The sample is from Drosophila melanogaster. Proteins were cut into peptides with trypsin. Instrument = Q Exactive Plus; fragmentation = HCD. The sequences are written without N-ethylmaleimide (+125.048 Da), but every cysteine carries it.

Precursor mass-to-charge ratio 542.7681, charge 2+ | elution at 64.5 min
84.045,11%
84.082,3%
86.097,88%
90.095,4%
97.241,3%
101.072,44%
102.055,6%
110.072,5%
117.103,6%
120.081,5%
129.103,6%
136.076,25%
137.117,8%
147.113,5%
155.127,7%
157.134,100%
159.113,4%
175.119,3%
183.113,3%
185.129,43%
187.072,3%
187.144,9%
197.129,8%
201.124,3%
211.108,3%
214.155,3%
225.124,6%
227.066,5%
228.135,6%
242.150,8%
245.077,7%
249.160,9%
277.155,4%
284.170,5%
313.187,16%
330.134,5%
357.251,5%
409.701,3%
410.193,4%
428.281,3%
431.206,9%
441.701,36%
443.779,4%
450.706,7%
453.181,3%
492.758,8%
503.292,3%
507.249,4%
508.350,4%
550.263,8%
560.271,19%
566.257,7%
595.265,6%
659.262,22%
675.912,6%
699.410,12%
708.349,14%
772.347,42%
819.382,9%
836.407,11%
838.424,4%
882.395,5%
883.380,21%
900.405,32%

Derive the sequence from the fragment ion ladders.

Precursor neutral mass is 1083.522 Da (m/z 542.7681, charge state 2+).

y series read C-terminus first; origin at water plus a proton (19.018):
y1 155.127: +136.109 = K(+8.01)
y2 284.170: +129.043 = E
y3 431.206: +147.036 = M(+15.99)
y4 659.262: +228.056 = C(+125.05)
y5 772.347: +113.085 = L/I
y6 900.405: +128.058 = Q
The whole peptide (MH+) lies 184.12 above the last y ion, matching possibly A + L/I

b series, N-terminal end first, starting from the mass of a proton (1.007):
b2 185.129: +184.122 = possibly A + L/I
b3 313.187: +128.058 = Q

Together the steps give (184.122 Da)QLCM[Oxidation]EK[Label:13C(6)15N(2)], with each open stretch written as its mass. L = Leu or Ile.

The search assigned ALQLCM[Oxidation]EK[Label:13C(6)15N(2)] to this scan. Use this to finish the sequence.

184.122: AL, 184.121 by calculation
Peptide mass: 1083.518 Da (calculated).

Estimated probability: 0.99
Explained peaks: 155.127 [y1+], 284.170 [y2+], 431.206 [y3+], 659.262 [y4+], 330.134 [y4++], 772.347 [y5+], 900.405 [y6+], 450.706 [y6++], 507.249 [y7++], 185.129 [b2+], 313.187 [b3+], 137.117 [y1-H2O+], 595.265 [y4-CH4SO+], 708.349 [y5-CH4SO+], 836.407 [y6-CH4SO+], 882.395 [y6-H2O+], 883.380 [y6-NH3+], 441.701 [y6-H2O++], 157.134 [a2+], 214.155 [LQ-CO internal], 242.150 [LQ internal], 84.045 [immonium E-H2O], 86.097 [immonium L/I], 101.072 [immonium Q], 102.055 [immonium E]